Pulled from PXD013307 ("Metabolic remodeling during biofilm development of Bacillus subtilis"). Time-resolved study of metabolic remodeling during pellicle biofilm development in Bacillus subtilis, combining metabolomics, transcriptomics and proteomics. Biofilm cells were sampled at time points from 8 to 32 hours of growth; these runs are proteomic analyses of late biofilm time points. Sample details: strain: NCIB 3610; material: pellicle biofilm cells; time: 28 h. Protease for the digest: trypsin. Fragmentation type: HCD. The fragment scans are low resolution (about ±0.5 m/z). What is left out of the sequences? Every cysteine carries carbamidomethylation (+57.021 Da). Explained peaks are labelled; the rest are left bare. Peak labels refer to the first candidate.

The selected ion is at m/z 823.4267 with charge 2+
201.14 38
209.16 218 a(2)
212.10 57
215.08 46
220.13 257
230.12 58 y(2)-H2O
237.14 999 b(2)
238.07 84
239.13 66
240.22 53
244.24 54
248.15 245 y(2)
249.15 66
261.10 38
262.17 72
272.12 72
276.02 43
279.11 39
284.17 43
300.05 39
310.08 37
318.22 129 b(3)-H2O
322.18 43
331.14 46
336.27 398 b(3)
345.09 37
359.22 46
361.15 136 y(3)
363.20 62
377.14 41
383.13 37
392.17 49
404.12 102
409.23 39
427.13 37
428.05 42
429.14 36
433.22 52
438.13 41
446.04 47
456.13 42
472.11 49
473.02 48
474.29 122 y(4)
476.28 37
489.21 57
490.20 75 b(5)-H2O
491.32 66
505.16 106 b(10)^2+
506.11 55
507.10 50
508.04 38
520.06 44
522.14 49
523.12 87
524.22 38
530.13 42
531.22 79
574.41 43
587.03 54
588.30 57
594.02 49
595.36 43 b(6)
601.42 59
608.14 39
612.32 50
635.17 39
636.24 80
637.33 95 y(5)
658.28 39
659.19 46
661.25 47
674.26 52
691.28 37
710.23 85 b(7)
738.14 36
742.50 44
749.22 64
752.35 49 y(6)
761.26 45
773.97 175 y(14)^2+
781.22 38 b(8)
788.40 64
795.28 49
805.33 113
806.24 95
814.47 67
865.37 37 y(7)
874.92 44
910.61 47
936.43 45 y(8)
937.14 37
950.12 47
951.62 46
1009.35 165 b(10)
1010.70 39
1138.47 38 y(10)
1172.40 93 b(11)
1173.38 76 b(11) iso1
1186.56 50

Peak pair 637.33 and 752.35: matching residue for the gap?
The match is aspartate (D): gap 115.02, residue mass 115.03.

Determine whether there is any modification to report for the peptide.
No modification to report.

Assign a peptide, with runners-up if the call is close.
VHVGDSDALDYLITK - 99%

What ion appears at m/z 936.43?
The identity of the m/z 936.43 peak is y(8): the last 8 residues (ALDYLITK), charge 1+.

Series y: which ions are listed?
y2, y3, y4, y5, y6, y7, y8, y10 and y14.

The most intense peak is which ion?
Ion: b(2). m/z: 237.14. Corresponds to the first 2 residues (VH), charge 1+.